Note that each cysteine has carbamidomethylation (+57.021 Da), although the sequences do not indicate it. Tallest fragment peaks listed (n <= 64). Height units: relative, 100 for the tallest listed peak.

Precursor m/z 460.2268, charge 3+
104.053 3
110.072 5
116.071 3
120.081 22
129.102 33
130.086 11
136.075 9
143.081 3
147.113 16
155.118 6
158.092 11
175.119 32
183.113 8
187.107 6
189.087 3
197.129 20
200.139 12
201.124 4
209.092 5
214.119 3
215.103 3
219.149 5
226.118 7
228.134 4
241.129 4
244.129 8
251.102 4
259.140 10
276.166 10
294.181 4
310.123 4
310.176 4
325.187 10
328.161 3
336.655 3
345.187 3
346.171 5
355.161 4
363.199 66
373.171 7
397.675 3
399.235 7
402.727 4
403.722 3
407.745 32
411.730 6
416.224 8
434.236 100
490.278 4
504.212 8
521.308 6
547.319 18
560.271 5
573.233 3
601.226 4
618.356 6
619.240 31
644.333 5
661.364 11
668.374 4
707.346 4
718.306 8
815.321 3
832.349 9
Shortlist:
- DKEMDVNIASTR [99%]
Formula: C55H95N17O22S
Theoretical neutral mass: 1377.6558 Da
Precursor error: +2.0 ppm
Source protein: Inter-alpha-trypsin inhibitor heavy chain H3 isoform X1 (LOC106565161, A0A1S3L906)
Protein positions: 801-812
Organism: Salmo salar
Order not shown by the fragments: D1-K2
Explained peaks:
104.053 3 imm M
110.072 5 ?
116.071 3 ?
120.081 22 ?
129.102 33 ?
130.086 11 ?
136.075 9 ?
143.081 3 ?
147.113 16 ?
155.118 6 ?
158.092 11 y_1-NH3+
175.119 32 y_1+
183.113 8 ?
187.107 6 int(DV-CO)
189.087 3 int(ST)
197.129 20 ?
200.139 12 int(NI-CO)
201.124 4 ?
209.092 5 ?
214.119 3 int(VN)
215.103 3 int(DV)
219.149 5 ?
226.118 7 b_2-H2O+
228.134 4 int(NI)
241.129 4 ?
244.129 8 b_2+
251.102 4 ?
259.140 10 y_2-NH3+
276.166 10 y_2+
294.181 4 ?
310.123 4 b_5++
310.176 4 ?
325.187 10 ?
328.161 3 ?
336.655 3 ?
345.187 3 y_3-H2O+
346.171 5 y_3-NH3+
355.161 4 b_3-H2O+
363.199 66 y_3+
373.171 7 b_3+
397.675 3 ?
399.235 7 ?
402.727 4 ?
403.722 3 ?
407.745 32 ?
411.730 6 ?
416.224 8 y_4-H2O+
434.236 100 y_4+
490.278 4 ?
504.212 8 b_4+
521.308 6 ?
547.319 18 y_5+
560.271 5 ?
573.233 3 ?
601.226 4 b_5-H2O+
618.356 6 ?
619.240 31 b_5+
644.333 5 y_6-NH3+
661.364 11 y_6+
668.374 4 ?
707.346 4 ?
718.306 8 b_6+
815.321 3 b_7-NH3+
832.349 9 b_7+

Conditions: Sample from Salmo salar. Digestion was done with trypsin. The instrument in this experiment was Q Exactive; ions were fragmented by HCD.